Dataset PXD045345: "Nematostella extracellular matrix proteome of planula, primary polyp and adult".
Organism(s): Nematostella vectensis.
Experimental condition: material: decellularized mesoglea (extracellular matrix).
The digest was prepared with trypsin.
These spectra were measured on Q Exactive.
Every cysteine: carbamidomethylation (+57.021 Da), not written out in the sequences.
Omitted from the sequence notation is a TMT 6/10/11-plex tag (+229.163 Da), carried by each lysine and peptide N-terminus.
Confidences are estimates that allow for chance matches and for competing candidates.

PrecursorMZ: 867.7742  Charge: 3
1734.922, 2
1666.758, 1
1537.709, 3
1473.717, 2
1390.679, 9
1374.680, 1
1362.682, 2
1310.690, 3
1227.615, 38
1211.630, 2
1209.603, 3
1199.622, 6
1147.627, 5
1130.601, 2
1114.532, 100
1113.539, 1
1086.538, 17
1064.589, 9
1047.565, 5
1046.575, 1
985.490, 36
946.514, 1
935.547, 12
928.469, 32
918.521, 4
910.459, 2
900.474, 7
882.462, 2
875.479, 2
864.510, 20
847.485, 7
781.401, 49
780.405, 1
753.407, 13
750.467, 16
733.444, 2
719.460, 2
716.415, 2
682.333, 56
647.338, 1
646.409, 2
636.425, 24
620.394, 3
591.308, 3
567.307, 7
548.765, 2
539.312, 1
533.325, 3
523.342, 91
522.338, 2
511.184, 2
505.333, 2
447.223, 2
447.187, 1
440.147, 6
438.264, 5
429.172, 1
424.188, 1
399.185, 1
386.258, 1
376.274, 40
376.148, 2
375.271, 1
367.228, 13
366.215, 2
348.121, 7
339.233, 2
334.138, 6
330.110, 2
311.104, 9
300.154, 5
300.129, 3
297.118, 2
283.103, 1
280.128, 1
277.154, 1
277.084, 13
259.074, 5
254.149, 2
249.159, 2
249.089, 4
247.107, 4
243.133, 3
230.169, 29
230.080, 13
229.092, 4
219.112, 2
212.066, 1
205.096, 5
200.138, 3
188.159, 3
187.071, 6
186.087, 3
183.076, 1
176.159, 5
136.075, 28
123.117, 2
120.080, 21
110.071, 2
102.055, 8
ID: HAEDVFGELYM[Oxidation]EANNIFK
Confidence in the match: 99%
Elemental formula: C112[13C]8H179N25[15N]2O35S | Calculated monoisotopic mass: 2600.2987 Da | Precursor error: +0.8 ppm | Neutral mass: 2600.301 Da | Order taken from the database: none
What each peak is:
mz,ion
102.055,imm(E)
110.071,imm(H)
120.080,imm(F)
136.075,imm(Y)
186.087,AN internal
187.071,GE internal
205.096,FG internal
229.092,NN internal
230.169,intact tag
243.133,EL internal
249.089,M[Oxidation]E-CO internal
249.159,LY-CO internal
259.074,M[Oxidation]E-H2O internal
277.084,M[Oxidation]E internal
277.154,LY internal
300.129,ANN internal
300.154,GEL internal
311.104,YM[Oxidation] internal
330.110,M[Oxidation]EA-H2O internal
334.138,FGE internal
339.233,a1
348.121,M[Oxidation]EA internal
367.228,b1
376.274,y1
424.188,LYM[Oxidation] internal
429.172,EANN internal
438.264,b2
440.147,YM[Oxidation]E internal
447.223,FGEL internal
505.333,y2-H2O
511.184,YM[Oxidation]EA internal
523.342,y2
539.312,a3
548.765,b8-H2O++
567.307,b3
636.425,y3
682.333,b4
733.444,y4-NH3
750.467,y4
753.407,a5
781.401,b5
847.485,y5-NH3
864.510,y5
900.474,a6
910.459,b6-H2O
918.521,y6-NH3
928.469,b6
935.547,y6
985.490,b7
1046.575,y7-H2O
1047.565,y7-NH3
1064.589,y7
1086.538,a8
1114.532,b8
1147.627,y8-CH4SO
1199.622,a9
1209.603,b9-H2O
1211.630,y8
1227.615,b9
1310.690,y9-CH4SO
1362.682,a10
1374.680,y9
1390.679,b10
1473.717,b11-CH4SO
1537.709,b11
1666.758,b12